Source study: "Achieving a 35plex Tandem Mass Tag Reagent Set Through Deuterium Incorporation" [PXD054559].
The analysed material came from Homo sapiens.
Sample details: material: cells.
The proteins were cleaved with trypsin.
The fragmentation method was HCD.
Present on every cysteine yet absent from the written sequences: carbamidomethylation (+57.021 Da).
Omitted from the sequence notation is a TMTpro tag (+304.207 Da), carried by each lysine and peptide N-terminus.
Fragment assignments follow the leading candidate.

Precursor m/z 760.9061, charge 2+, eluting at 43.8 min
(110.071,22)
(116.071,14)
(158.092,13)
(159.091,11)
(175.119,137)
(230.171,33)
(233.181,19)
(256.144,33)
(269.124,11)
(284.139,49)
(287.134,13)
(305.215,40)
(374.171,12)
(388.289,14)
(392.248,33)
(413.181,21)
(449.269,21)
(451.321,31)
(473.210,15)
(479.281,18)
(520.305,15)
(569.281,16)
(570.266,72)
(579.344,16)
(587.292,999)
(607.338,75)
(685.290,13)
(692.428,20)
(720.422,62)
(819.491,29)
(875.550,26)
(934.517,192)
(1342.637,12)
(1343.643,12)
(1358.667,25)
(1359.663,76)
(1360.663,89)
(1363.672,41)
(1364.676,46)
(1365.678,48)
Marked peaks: y1+ at 175.119, y4+ at 587.292, b1+ at 392.248, b2+ at 479.281, b3+ at 607.338, b4+ at 720.422, b5+ at 819.491, b6+ at 934.517, y1-NH3+ at 158.092, y2-NH3+ at 287.134, y3-NH3+ at 473.210, y4-H2O+ at 569.281, y4-NH3+ at 570.266, y5-NH3+ at 685.290, a3+ at 579.344, a4+ at 692.428, int PW-CO at 256.144, int PW at 284.139, int PWE at 413.181, immonium W at 159.091, tag ion at 305.215
Top candidate: SSQIVDPWER
Reliability: secure, 99%
Other contenders: none found
Mods: only the fixed ones; Theoretical neutral mass: 1519.7955 Da; Matched intensity: 77%; Protein match: Integrator complex subunit 10 (INTS10, Q9NVR2); Observed mass: 1519.798 Da